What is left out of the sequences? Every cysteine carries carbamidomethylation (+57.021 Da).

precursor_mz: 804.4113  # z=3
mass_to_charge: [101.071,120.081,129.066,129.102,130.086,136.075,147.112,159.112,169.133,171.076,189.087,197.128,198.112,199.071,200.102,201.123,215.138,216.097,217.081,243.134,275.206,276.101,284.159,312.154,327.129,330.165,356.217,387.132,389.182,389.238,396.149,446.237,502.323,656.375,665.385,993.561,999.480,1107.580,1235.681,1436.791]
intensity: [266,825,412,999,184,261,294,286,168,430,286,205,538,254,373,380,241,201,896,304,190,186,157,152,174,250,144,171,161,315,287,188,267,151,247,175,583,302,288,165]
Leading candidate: TDLEM[Oxidation]QIESLKEELAYLK[Glutaryl]K (prob. 0.40); or another sequence or form (prob. 0.60)
Fragment assignments: [(101.071, "Q immonium"), (129.102, "y1-H2O+"), (130.086, "y1-NH3+"), (136.075, "Y immonium"), (147.112, "y1+"), (189.087, "a2+"), (199.071, "b2-H2O+"), (217.081, "b2+"), (312.154, "b3-H2O+"), (330.165, "b3+"), (389.182, "internal M[Oxidation]QI"), (389.238, "y2+"), (502.323, "y3+"), (665.385, "y4+"), (1107.580, "y8+"), (1235.681, "y9+")]

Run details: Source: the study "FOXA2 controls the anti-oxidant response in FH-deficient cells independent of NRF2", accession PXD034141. The sample derives from Mus musculus. Experimental condition: strain: Fh1-/- clone 1 cell line; material: cells; genotype: Fh1 knockout; time: 48 hours culture; extract: RIME immunoprecipitation, on-bead tryptic digest. The proteins were cleaved with trypsin. Recorded with HCD fragmentation (instrument: Q Exactive HF).